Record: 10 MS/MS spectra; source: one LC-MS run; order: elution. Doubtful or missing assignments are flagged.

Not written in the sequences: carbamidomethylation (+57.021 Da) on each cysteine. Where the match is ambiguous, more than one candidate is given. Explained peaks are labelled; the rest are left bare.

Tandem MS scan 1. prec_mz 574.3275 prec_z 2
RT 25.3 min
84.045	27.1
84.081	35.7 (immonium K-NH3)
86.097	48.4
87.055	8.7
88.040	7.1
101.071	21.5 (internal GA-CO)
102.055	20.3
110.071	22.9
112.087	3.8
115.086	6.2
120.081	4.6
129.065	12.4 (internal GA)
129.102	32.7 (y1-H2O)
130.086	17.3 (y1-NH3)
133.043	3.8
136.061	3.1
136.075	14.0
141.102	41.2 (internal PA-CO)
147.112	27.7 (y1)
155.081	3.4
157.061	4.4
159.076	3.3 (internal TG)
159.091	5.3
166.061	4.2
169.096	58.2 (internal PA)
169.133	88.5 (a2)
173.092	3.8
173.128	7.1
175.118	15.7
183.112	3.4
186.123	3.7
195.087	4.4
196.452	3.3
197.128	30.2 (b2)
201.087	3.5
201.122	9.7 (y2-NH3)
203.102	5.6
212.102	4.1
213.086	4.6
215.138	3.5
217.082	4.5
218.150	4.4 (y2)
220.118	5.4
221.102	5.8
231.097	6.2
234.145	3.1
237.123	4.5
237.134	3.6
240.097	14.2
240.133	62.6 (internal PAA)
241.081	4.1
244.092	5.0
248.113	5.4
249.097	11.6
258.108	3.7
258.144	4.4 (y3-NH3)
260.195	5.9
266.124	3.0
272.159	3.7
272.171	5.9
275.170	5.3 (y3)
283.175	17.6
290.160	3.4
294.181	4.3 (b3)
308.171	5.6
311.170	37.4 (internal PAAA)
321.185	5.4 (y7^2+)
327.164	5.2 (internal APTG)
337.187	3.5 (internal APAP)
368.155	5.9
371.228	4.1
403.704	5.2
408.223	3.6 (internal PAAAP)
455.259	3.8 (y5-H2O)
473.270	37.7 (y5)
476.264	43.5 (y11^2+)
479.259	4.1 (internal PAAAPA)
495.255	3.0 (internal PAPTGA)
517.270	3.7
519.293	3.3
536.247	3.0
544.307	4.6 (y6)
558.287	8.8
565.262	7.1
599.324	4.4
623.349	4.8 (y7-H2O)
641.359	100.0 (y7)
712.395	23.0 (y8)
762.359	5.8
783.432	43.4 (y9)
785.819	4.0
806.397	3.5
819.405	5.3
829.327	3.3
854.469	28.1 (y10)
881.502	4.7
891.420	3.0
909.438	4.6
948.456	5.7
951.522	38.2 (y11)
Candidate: PVPAAAPAPTGAK
Est. probability: 99%

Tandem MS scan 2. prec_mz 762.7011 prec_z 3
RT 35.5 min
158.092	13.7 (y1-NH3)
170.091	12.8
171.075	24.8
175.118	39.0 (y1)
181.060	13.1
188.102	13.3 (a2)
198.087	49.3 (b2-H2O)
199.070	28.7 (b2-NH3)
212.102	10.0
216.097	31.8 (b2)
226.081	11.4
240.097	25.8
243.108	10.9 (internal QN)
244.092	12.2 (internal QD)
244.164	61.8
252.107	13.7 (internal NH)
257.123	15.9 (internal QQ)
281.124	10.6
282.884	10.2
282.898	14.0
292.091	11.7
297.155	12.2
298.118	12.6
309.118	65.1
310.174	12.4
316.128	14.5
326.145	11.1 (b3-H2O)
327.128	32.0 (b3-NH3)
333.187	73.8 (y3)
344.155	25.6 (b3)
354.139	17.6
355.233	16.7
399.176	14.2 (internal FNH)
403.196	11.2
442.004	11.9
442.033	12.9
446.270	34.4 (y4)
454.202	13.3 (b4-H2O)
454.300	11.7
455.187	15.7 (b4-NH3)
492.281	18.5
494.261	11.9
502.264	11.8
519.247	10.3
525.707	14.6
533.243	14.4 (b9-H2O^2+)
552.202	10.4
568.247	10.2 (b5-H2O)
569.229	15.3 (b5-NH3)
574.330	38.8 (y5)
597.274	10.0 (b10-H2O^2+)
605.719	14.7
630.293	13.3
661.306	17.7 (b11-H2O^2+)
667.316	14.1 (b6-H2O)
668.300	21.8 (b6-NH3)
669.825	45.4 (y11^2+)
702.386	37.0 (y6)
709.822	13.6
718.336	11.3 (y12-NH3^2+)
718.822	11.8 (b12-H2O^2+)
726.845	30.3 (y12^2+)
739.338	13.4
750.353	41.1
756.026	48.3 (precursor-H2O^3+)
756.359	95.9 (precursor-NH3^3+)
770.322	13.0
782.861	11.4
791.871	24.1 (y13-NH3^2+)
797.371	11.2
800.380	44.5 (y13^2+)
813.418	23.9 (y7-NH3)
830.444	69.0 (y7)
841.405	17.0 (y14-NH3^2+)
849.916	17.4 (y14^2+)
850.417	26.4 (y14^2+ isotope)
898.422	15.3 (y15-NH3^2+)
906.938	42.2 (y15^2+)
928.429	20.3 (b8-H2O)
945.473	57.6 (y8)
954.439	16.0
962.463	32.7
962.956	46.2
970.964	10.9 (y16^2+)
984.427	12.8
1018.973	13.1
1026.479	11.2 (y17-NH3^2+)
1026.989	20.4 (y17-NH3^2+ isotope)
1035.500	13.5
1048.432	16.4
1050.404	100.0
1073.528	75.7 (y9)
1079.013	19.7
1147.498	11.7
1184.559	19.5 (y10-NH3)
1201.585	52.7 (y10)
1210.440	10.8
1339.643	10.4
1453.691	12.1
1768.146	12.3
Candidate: QSQQNVFNHQQDQQQIGTR with an M+2 precursor
Est. probability: 99%

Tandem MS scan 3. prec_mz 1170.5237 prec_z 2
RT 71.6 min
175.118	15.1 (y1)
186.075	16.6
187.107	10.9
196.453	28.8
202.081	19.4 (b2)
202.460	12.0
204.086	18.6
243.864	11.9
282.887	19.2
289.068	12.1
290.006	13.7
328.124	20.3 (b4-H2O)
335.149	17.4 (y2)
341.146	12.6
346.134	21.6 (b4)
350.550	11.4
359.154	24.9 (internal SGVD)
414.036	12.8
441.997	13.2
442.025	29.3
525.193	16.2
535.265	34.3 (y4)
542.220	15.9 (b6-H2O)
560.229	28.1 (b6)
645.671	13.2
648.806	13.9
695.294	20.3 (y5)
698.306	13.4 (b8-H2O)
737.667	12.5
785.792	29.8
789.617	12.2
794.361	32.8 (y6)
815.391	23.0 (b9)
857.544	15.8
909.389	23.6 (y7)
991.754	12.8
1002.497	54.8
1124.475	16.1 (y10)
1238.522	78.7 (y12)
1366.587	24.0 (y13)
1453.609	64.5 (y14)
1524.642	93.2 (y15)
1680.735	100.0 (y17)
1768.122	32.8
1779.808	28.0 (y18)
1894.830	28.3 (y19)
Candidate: NSSGVDVGVASQGGGASDVCSLCR with an M+1 precursor
Est. probability: 99%

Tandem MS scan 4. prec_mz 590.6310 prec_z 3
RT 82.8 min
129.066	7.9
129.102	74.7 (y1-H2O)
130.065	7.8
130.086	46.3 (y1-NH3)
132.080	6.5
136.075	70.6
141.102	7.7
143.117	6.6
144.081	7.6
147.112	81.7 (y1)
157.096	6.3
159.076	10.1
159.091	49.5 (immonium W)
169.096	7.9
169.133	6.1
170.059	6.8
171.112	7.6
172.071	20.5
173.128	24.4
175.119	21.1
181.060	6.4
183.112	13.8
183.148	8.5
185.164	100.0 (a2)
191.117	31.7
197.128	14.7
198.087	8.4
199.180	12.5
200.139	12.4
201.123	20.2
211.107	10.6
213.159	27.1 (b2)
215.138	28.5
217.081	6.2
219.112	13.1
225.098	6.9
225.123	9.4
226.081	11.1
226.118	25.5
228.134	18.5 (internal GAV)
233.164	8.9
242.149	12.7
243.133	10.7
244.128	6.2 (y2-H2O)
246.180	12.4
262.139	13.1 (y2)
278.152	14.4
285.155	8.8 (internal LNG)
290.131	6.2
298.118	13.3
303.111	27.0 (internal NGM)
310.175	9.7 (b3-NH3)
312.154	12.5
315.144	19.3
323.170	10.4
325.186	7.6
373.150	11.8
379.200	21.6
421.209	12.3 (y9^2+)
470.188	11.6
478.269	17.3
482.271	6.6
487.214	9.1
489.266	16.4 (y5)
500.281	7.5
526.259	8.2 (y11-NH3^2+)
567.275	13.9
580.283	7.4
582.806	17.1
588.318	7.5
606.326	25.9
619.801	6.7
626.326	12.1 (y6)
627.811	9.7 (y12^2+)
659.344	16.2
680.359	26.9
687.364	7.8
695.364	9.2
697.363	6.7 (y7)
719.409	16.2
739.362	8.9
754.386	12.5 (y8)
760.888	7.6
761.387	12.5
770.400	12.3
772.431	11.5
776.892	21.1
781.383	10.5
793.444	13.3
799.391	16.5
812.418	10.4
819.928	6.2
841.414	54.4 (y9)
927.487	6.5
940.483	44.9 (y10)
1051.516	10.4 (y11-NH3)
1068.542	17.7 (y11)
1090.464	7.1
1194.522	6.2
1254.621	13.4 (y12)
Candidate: VLNGMWQVSGAHGAVDK with an M+1 precursor
Est. probability: 80%
Also possible: VLN[Deamidated]GMWQVSGAHGAVDK (15%)
The extra dalton could be deamidation or an isotope peak.

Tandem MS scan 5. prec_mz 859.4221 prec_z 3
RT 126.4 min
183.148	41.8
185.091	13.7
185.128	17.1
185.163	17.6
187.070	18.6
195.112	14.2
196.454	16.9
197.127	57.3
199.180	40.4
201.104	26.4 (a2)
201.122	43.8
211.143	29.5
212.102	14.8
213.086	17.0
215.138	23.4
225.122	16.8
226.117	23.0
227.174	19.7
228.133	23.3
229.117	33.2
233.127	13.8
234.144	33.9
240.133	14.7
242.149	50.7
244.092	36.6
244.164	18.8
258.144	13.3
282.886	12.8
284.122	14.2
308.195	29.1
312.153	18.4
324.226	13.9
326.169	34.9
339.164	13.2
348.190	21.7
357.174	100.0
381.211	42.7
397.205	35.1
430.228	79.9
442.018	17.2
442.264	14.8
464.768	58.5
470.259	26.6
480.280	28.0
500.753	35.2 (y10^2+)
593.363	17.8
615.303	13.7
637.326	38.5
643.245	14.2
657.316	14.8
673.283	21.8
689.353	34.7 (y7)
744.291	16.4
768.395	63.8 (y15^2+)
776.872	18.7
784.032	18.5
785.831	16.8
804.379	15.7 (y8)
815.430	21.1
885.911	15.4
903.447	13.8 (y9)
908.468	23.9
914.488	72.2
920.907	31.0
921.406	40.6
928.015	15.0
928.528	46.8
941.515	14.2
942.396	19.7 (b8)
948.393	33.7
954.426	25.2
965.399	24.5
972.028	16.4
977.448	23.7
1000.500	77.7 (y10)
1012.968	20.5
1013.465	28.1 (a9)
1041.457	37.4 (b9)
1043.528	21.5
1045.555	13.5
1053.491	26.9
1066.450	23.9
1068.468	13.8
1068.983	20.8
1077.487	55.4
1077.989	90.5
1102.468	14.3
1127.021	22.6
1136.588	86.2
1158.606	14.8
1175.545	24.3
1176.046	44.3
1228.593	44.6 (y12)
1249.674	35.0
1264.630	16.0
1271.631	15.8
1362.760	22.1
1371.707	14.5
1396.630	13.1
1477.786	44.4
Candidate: MPVDQNQEVPPLPMPVDSGADLAR
Est. probability: 90%
Also possible: LLPVEALCEYDTEDGQILRGER (5%)
Different peptides fit this precursor.

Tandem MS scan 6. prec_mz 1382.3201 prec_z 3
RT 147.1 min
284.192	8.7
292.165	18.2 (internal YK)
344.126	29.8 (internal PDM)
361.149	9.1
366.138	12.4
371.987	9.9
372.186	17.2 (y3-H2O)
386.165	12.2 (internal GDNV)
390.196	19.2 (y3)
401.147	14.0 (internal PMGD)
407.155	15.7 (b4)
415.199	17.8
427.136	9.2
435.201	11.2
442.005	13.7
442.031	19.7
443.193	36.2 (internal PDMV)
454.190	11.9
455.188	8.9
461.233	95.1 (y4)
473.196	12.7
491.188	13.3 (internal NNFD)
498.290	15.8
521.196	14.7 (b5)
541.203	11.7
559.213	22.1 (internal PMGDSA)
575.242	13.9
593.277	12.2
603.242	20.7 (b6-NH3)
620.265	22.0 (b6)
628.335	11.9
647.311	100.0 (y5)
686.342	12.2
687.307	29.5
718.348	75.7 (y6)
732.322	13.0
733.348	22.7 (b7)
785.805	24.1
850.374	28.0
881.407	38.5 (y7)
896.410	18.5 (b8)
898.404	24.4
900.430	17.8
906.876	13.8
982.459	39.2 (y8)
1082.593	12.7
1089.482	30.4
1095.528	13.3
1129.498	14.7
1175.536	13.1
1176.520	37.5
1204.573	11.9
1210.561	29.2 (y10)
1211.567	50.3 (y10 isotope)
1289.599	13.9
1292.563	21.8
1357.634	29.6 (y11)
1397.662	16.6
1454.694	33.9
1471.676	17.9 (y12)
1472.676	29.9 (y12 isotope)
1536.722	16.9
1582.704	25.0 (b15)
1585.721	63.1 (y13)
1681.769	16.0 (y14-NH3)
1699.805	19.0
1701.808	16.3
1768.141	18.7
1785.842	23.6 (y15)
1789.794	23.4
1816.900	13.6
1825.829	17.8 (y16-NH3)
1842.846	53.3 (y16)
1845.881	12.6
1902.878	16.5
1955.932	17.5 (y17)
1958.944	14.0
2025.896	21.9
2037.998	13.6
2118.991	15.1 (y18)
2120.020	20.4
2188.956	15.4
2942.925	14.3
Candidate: FSGDNVIYKPMGDSAPDMVYLGSLNNFDLTYAWAQDK with an M+2 precursor
Est. probability: 99%

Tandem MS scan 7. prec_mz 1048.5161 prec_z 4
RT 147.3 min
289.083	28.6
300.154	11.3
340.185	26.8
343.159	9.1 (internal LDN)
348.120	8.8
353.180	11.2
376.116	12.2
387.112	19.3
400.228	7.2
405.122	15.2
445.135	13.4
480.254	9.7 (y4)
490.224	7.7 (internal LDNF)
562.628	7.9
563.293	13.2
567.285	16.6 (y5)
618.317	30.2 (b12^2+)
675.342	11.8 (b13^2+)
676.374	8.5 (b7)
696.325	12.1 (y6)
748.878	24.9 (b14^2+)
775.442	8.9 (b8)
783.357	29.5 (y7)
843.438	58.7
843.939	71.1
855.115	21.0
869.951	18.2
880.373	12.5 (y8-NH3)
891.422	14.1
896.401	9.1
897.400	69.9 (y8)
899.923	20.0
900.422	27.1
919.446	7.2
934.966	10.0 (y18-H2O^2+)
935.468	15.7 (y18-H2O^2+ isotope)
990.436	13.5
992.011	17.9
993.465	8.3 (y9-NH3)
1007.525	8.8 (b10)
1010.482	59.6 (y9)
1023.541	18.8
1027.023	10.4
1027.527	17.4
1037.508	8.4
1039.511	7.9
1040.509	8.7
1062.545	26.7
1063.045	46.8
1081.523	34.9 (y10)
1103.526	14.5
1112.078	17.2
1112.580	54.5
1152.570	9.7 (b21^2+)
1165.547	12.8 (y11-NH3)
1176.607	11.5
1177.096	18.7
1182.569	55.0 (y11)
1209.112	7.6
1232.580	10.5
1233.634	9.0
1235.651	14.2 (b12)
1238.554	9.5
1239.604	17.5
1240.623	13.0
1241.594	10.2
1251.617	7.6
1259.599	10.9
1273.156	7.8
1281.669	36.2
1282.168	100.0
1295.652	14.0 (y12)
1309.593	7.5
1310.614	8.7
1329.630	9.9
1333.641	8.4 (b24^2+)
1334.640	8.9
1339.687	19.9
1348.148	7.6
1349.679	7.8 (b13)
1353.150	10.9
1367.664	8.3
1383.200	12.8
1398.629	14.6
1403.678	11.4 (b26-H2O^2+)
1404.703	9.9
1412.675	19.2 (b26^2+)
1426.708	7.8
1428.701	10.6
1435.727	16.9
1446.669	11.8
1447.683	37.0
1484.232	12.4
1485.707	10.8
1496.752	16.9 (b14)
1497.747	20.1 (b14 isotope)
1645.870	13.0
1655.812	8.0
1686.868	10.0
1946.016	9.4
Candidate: AALPSHVVTMLDNFPTN[Deamidated]LHPM[Oxidation]SQFSAAITALNSESSFAR with an M+1 precursor
Est. probability: 40%
Also possible: AALPSHVVTMLDNFPTNLHPM[Oxidation]SQFSAAITALNSESSFAR with an M+2 precursor (40%); AALPSHVVTMLDNFPTNLHPM[Oxidation]SQ[Deamidated]FSAAITALNSESSFAR with an M+1 precursor (5%)
The extra dalton could be deamidation or an isotope peak.

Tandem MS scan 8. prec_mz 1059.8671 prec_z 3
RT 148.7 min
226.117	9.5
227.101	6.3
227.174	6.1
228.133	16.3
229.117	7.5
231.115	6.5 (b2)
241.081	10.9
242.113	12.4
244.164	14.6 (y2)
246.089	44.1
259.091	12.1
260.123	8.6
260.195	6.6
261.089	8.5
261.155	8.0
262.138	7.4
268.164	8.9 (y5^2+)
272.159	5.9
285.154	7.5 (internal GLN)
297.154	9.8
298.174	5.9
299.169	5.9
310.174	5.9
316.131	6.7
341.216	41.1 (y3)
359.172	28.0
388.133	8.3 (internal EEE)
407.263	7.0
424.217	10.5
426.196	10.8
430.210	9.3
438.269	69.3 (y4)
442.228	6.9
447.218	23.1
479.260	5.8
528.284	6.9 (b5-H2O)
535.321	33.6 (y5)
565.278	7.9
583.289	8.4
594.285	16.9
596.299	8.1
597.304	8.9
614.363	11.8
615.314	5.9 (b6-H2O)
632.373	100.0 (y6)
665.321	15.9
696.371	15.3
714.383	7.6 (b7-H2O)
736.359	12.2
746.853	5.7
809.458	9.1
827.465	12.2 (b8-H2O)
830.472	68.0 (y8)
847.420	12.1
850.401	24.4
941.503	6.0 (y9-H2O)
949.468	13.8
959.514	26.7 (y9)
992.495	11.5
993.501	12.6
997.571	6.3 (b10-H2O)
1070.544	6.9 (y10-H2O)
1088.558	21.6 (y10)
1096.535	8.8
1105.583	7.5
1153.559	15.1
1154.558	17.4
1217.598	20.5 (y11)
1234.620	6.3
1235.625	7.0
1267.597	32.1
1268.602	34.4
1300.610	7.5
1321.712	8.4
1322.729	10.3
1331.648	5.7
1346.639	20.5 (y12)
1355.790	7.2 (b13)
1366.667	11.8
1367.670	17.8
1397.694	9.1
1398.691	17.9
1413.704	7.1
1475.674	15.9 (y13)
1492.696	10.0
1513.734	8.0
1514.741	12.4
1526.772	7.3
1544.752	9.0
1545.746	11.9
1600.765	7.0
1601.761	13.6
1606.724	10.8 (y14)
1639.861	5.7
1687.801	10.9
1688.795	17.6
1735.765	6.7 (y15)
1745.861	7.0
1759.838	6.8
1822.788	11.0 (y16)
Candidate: VMTTLSVLLGLNLSEMEEEEEPTPPPPPK
Est. probability: 99%

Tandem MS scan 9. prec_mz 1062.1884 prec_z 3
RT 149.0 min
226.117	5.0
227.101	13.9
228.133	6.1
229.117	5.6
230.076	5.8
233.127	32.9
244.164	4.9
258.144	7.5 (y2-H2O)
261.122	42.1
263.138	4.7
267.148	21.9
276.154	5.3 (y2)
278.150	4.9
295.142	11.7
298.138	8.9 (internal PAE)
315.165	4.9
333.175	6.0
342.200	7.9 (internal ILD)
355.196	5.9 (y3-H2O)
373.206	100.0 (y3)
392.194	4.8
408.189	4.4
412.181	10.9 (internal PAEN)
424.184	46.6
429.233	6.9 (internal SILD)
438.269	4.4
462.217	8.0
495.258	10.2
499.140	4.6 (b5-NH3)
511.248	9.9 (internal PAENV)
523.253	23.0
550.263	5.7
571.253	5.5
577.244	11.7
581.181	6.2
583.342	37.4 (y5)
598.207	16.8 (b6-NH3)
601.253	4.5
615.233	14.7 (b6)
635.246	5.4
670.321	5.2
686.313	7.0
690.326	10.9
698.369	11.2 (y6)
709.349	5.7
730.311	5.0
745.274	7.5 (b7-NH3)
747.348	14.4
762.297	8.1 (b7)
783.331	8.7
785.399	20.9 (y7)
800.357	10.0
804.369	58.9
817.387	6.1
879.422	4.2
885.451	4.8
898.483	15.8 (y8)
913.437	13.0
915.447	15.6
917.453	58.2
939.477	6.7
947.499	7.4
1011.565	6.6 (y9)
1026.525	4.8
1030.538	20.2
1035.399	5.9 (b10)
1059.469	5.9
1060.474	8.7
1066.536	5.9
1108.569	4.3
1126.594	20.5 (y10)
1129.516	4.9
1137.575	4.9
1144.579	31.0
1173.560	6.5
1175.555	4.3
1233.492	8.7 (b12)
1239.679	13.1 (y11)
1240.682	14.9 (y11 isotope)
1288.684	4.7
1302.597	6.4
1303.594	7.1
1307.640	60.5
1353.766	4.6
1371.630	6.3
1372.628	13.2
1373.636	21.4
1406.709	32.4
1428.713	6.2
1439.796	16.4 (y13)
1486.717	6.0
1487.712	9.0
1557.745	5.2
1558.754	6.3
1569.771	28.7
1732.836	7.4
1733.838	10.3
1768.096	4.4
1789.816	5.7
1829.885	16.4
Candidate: GDNDNVFGDTPTPAENVSILDILSDPIPEK with an M+2 precursor
Est. probability: 85%

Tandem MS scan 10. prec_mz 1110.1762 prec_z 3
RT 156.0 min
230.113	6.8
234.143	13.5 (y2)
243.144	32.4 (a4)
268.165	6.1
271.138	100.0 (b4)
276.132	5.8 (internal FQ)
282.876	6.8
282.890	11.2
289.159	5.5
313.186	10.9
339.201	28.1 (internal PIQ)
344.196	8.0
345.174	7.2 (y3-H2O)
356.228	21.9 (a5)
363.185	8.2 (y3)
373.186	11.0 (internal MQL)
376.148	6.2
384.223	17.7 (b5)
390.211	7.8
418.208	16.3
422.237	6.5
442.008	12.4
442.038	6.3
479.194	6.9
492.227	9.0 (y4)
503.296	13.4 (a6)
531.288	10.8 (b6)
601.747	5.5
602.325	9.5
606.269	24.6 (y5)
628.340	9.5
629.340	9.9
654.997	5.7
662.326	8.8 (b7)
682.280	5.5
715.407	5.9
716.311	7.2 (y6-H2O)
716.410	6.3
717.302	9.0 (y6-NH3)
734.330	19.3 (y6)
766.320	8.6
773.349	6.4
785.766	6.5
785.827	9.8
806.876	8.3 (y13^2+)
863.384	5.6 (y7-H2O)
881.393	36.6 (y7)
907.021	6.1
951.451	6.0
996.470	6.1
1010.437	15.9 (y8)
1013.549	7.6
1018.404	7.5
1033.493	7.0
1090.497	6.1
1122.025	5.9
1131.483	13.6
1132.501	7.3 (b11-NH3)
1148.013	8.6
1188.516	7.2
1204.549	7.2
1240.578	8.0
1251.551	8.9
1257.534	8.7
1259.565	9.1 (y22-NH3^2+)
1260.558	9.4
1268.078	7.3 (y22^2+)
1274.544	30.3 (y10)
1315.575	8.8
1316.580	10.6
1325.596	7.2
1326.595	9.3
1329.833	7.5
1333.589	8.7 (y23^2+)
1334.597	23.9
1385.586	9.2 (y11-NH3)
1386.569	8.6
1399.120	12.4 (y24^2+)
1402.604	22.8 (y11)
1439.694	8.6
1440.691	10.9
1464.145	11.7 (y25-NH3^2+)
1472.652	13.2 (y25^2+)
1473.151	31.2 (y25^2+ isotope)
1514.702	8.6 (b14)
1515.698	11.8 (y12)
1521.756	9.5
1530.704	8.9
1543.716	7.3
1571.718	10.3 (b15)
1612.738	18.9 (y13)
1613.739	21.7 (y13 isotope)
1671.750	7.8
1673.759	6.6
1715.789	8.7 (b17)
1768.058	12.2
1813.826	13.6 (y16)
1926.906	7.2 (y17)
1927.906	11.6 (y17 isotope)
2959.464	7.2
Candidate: GAAAIFMMQLDDHLGGSPIQYTEFQNEESK with an M+1 precursor
Est. probability: 90%

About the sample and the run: Organism: Sparus aurata. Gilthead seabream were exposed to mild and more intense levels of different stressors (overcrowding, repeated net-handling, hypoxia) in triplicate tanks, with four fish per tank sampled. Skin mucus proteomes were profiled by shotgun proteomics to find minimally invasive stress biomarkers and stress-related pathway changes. Sample conditions: material: skin mucus; treatment: hypoxia. Proteolytic enzyme: trypsin. Which instrument? Q Exactive.